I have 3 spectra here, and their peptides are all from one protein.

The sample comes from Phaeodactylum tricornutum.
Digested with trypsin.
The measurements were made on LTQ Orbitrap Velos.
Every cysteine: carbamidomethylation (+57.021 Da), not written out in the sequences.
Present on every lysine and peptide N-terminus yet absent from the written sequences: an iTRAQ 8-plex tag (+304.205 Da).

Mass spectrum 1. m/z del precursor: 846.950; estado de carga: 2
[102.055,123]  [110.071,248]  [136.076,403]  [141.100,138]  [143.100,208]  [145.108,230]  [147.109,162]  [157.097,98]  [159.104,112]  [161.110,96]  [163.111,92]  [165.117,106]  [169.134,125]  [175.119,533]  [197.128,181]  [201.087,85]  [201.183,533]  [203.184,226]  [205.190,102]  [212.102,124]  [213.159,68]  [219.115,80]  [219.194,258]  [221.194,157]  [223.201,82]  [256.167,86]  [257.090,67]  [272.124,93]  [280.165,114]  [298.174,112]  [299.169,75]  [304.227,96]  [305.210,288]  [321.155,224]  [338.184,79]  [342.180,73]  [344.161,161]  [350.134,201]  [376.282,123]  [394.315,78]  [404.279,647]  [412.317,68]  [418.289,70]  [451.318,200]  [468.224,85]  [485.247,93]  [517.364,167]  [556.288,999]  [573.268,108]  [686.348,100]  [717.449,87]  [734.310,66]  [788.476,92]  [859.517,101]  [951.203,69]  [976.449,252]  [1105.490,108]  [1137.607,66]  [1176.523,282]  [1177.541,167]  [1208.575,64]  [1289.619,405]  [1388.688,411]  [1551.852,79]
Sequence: VLAEAAYDAFYR
Assignment confidence: secure
Identified fragments: 102.055 = immonium E, 136.076 = immonium Y, 175.119 = y1, 201.087 = int AE, 272.124 = int AEA, 305.210 = intact tag, 321.155 = y2-NH3, 338.184 = y2, 350.134 = int AYD, 376.282 = a1, 404.279 = b1, 468.224 = y3-NH3, 485.247 = y3, 517.364 = b2, 556.288 = y4, 717.449 = b4, 788.476 = b5, 859.517 = b6, 976.449 = y8, 1105.490 = y9, 1137.607 = b8, 1176.523 = y10, 1289.619 = y11

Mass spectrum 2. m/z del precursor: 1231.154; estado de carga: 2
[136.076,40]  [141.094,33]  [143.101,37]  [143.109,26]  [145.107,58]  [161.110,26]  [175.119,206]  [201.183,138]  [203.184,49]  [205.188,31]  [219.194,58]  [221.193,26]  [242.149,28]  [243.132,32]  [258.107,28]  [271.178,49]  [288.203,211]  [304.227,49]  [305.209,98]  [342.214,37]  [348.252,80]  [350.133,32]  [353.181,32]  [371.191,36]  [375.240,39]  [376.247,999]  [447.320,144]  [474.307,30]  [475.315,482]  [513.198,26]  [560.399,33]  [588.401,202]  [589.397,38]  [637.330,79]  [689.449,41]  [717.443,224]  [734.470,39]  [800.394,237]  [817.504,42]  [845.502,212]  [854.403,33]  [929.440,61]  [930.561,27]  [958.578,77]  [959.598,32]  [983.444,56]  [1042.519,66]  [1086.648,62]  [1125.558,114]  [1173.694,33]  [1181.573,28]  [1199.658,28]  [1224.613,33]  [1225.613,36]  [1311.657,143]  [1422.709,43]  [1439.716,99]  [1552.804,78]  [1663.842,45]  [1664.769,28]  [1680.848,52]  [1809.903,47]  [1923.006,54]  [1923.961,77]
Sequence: AVLEQLQSVM[+15.9949]LEYGYEIR
Assignment confidence: secure
Identified fragments: 136.076 = immonium Y, 175.119 = y1, 242.149 = int QL, 243.132 = int LE, 258.107 = int EQ, 271.178 = y2-NH3, 288.203 = y2, 348.252 = a1, 350.133 = int EYG, 353.181 = int LEQ-H2O, 371.191 = int LEQ, 376.247 = b1, 447.320 = a2, 475.315 = b2, 513.198 = int EYGY, 588.401 = b3, 637.330 = y5, 689.449 = a4, 717.443 = b4, 800.394 = y6, 817.504 = a5, 845.502 = b5, 929.440 = y7, 958.578 = b6, 1042.519 = y8, 1086.648 = b7, 1125.558 = y9-CH4SO, 1311.657 = y11-CH4SO, 1439.716 = y12-CH4SO, 1552.804 = y13-CH4SO, 1680.848 = y14-CH4SO, 1809.903 = y15-CH4SO

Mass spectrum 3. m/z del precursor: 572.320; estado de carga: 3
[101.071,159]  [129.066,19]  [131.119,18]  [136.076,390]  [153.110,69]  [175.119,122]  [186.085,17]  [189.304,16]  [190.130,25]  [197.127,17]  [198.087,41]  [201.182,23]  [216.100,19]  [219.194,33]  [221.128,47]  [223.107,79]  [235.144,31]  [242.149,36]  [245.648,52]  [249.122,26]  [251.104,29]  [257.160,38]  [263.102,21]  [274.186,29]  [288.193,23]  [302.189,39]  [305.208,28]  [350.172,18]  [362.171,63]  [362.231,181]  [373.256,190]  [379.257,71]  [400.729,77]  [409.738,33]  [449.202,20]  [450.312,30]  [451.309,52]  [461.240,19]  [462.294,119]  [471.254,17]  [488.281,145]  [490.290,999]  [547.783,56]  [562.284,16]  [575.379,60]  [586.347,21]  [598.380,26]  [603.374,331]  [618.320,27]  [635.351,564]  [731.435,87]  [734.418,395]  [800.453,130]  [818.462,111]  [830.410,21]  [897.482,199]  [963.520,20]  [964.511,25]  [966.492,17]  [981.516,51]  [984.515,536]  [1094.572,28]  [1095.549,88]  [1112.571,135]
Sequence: GQIQSYVFDVVR
Assignment confidence: secure
Identified fragments: 101.071 = immonium Q, 136.076 = immonium Y, 175.119 = y1, 223.107 = int SY-CO, 242.149 = int QI, 251.104 = int SY, 257.160 = y2-NH3, 263.102 = int FD, 274.186 = y2, 350.172 = int SYV, 362.171 = int VFD, 362.231 = b1, 373.256 = y3, 461.240 = int VFDV, 462.294 = a2, 471.254 = y4-NH3, 488.281 = y4, 490.290 = b2, 547.783 = y9-H2O(2+), 575.379 = a3, 586.347 = b3-NH3, 603.374 = b3, 618.320 = y5-NH3, 635.351 = y5, 731.435 = b4, 734.418 = y6, 800.453 = b5-H2O, 818.462 = b5, 897.482 = y7, 963.520 = b6-H2O, 964.511 = b6-NH3, 966.492 = y8-H2O, 981.516 = b6, 984.515 = y8, 1094.572 = y9-H2O, 1095.549 = y9-NH3, 1112.571 = y9

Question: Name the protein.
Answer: Band 7 domain-containing protein (PTTT1_LOCUS55582, A0A8J9XDT1).

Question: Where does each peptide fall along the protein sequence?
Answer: VLAEAAYDAFYR (85-96), GQIQSYVFDVVR (102-113), AVLEQLQSVMLEYGYEIR (134-151).

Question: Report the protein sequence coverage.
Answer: They cover 42 of 292 residues (14%).